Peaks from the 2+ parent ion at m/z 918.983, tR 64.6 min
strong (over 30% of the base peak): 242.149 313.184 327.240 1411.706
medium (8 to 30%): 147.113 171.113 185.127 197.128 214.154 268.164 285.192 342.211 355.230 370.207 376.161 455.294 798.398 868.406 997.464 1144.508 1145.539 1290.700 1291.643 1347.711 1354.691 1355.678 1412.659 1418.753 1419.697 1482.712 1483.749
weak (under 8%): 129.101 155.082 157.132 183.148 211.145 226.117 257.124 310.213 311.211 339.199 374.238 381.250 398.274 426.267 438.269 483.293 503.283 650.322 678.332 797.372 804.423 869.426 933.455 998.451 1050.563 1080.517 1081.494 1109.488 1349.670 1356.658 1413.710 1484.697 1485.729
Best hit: IGAIAGPLFEAFM(+15.99)EGAVK
Confidence: 0.99
Competing matches: none close
Modifications: oxidation on M13 | Formula: C85H133N19O24S | Monoisotopic mass: 1835.9492 Da | Backbone bonds with an ion: 11 of 17 | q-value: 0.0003 | Protein: Acetyl-coenzyme A synthetase (acsA, P39062) | Position in protein: 122-139 | Taxon: Bacillus subtilis | Precursor neutral mass: 1835.951 Da
Assigned peaks:
- 129.101: y1-H2O+
- 147.113: y1+
- 171.113: b2+
- 214.154: a3+
- 226.117: int(AGP)
- 242.149: b3+
- 268.164: int(GPL)
- 313.184: int(GAIA)
- 327.240: a4+
- 355.230: b4+
- 374.238: y4+
- 398.274: a5+
- 426.267: b5+
- 455.294: a6+
- 483.293: b6+
- 503.283: y5+
- 650.322: y6+
- 797.372: y7+
- 798.398: y15++
- 804.423: y8-CH4SO+
- 997.464: y9+
- 1354.691: y12+
- 1411.706: y13+
- 1482.712: y14+

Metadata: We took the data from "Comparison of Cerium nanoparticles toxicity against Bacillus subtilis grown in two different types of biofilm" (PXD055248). Sample: Bacillus subtilis. Experimental condition: strain: NCIB3610. The proteins underwent trypsin digestion. Measured on Q Exactive.